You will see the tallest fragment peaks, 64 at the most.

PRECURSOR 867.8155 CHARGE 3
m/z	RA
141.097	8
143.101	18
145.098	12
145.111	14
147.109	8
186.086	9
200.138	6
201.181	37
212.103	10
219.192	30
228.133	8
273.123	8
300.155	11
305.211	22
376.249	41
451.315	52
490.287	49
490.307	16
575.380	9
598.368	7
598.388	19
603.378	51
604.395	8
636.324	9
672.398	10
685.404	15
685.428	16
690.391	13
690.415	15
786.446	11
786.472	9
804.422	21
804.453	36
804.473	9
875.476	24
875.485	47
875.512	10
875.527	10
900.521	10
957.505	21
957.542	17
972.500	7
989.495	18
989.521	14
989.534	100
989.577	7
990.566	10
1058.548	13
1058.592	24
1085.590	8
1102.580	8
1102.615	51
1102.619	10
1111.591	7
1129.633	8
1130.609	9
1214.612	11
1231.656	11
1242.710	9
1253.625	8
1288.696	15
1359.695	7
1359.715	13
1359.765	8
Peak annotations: 451.315 -> y1, 598.388 -> y2, 685.428 -> y3, 786.472 -> y4, 900.521 -> y5, 957.542 -> y6, 1058.592 -> y7, 1129.633 -> y8, 1242.710 -> y9, 376.249 -> b1, 490.287 -> b2, 603.378 -> b3, 690.415 -> b4, 804.453 -> b5, 875.485 -> b6, 989.534 -> b7, 1102.615 -> b8, 1231.656 -> b9, 1288.696 -> b10, 1359.715 -> b11, 1111.591 -> y8-H2O, 672.398 -> b4-H2O, 786.446 -> b5-H2O, 972.500 -> b7-NH3, 1085.590 -> b8-NH3, 1214.612 -> b9-NH3, 575.380 -> a3, 186.086 -> internal NA, 200.138 -> internal NL-CO, 228.133 -> internal NL, 300.155 -> internal LEG, 305.211 -> tag ion
Interpretation: [iTRAQ8plex]-ANLSNANLEGALATGNTSFK[iTRAQ8plex], 0.99
PTMs: an iTRAQ 8-plex tag on the N-terminus and an iTRAQ 8-plex tag on K20; Calculated monoisotopic mass: 2600.4020 Da; Precursor error: +8.7 ppm; Matched intensity: 63%; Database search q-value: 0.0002; Neutral mass: 2600.425 Da; Residues the ladder does not order: none

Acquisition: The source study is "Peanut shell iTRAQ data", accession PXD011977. The sample derives from Arachis hypogaea. Recorded for this sample: run type: fraction series; material: shell; extract: high-pH reversed-phase peptide fraction; itraq channels: mixed treatment conditions. Cleaved with trypsin. The instrument was TripleTOF 5600.